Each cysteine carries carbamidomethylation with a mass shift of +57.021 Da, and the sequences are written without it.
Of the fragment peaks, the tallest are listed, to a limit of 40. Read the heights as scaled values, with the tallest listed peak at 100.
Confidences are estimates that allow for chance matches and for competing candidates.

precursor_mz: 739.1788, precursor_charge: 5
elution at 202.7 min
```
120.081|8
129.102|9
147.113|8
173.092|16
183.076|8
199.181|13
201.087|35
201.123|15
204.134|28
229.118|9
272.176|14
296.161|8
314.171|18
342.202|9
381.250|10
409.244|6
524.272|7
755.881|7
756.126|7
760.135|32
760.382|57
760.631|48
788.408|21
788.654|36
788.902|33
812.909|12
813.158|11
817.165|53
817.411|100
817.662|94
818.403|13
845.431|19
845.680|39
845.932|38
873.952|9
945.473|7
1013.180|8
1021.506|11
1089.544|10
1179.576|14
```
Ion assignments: 147.113 is y1 +K | 204.134 is y2 +G | 1013.180 is y28 3+ | 201.087 is b2 +EA | 314.171 is b3 +L | 129.102 is y1-H2O | 183.076 is b2-H2O | 296.161 is b3-H2O | 409.244 is b4-H2O | 524.272 is b5-H2O | 173.092 is a2 | 120.081 is F immonium
Potential peptides:
- EALIDLGEEFSGRGHFPLAERANRGFGIVFSN[Deamidated]GK (55%)
- EALIDLGEEFSGRGHFPLAERAN[Deamidated]RGFGIVFSNGK (5%)
- another sequence or form (40%)
Measured neutral mass: 3690.858 Da

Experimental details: Sample: Homo sapiens. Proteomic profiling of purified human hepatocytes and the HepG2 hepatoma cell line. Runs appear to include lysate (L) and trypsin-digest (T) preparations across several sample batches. Sample conditions: method: Q Exactive, LC-MS/MS. The enzyme used for digestion was trypsin. Ion dissociation was performed by HCD.